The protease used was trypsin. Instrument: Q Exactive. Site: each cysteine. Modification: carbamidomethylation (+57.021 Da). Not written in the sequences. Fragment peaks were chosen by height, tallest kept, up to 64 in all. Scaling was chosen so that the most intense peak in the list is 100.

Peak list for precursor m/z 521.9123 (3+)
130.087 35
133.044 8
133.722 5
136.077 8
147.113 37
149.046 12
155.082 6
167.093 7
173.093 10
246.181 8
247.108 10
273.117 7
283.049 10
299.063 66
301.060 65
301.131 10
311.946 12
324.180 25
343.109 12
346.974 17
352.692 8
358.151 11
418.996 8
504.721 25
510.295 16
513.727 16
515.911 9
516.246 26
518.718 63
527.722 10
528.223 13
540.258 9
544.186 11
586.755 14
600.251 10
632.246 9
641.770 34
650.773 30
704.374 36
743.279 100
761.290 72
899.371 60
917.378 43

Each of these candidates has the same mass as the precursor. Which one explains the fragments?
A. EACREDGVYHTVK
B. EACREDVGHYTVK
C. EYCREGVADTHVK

Option: B; peptide: EACREDVGHYTVK. Matched b and y fragment ions: 5 for A, 9 for B and 2 for C.

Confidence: confident, 99%
Ions assigned: y(1) at 147.113, y(2) at 246.181, y(4) at 510.295, y(5)^2+ at 324.180, y(6) at 704.374, y(6)^2+ at 352.692, b(6) at 761.290, b(8) at 917.378, b(9)^2+ at 527.722, y(1)-NH3 at 130.087, b(3)-H2O at 343.109, b(6)-H2O at 743.279, b(8)-H2O at 899.371, b(9)-H2O^2+ at 518.718, b(10)-H2O^2+ at 600.251, b(11)-H2O^2+ at 650.773, a(2) at 173.093, prec-H2O^3+ at 515.911, prec-NH3^3+ at 516.246, HY internal at 301.131, GHY internal at 358.151, imm. C(cam) at 133.044, imm. Y at 136.077, b(9)^2+ iso1 at 528.223